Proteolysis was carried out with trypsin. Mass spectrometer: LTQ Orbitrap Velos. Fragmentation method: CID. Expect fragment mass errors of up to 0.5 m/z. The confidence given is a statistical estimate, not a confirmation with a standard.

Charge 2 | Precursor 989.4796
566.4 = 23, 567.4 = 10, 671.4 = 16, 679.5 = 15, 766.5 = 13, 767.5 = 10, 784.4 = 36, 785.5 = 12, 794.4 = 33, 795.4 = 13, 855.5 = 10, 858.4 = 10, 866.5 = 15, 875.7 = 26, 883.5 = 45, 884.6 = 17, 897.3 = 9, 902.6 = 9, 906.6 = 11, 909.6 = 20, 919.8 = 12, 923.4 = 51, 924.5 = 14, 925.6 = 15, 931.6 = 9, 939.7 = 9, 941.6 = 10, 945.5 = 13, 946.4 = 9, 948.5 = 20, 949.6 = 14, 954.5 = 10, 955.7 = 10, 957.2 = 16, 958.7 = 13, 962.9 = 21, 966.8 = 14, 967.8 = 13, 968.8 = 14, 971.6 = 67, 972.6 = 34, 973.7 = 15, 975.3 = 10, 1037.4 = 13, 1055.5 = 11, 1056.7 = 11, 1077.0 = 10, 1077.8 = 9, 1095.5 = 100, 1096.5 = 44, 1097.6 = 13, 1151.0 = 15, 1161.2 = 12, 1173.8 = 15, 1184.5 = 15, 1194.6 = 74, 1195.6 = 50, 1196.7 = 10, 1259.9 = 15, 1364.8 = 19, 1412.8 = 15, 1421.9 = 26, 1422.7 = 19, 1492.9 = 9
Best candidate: DIQEAGGIVTAEDLNNYR
Estimated confidence: confident
Modified residues: none | Precursor error: +0.4 ppm | Share of listed intensity explained: 50% | Precursor neutral mass: 1976.945 Da
Matched peaks: 566.4 is y4+; 679.5 is y5+; 794.4 is y6+; 923.4 is y7+; 1095.5 is y9+; 1194.6 is y10+; 1492.9 is y14+; 671.4 is b7+; 784.4 is b8+; 883.5 is b9+; 1055.5 is b11+; 1184.5 is b12+; 1412.8 is b14+; 866.5 is b9-NH3+; 1037.4 is b11-H2O+; 567.4 is y4+ iso1; 785.5 is b8+ iso1; 795.4 is y6+ iso1; 884.6 is b9+ iso1; 924.5 is y7+ iso1; 1096.5 is y9+ iso1; 1195.6 is y10+ iso1